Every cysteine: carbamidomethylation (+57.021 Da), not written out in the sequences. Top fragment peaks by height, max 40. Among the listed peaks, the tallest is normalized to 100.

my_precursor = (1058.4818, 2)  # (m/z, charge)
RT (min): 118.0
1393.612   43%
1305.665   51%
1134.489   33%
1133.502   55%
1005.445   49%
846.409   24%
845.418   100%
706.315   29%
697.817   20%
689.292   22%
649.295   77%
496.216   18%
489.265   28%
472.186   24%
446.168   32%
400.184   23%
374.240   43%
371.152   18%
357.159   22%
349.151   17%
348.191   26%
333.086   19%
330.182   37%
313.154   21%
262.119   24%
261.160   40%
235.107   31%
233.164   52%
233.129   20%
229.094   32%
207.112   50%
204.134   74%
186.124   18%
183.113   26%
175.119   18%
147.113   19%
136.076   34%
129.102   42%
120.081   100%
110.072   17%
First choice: LFSFNNPYGACPVCDGLGK, near certain, 99%
PTMs: only the fixed ones
Mass error: -3.0 ppm
Bond coverage: 11 of 18
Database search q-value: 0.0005
Order taken from the database: L1-F2, F4-N6, P7-Y8, G9-A10, P12-V13, G16-L17
Ion assignments: [(120.081, "F immonium"), (129.102, "y1-H2O"), (136.076, "Y immonium"), (147.113, "y1"), (186.124, "y2-H2O"), (204.134, "y2"), (207.112, "internal FS-CO"), (229.094, "internal NN"), (233.164, "a2"), (235.107, "internal FS"), (261.160, "b2"), (262.119, "internal FN"), (330.182, "b3-H2O"), (333.086, "internal CDG"), (348.191, "b3"), (349.151, "internal SFN"), (357.159, "internal CPV"), (374.240, "y4"), (446.168, "internal CDGL"), (472.186, "internal PVCD"), (489.265, "y5"), (496.216, "internal FSFN"), (649.295, "y6"), (706.315, "b6-NH3"), (845.418, "y8"), (1005.445, "y9"), (1133.502, "y11"), (1393.612, "y13")]

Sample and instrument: Protein digestion was performed with trypsin. Which instrument and fragmentation? Q Exactive and HCD.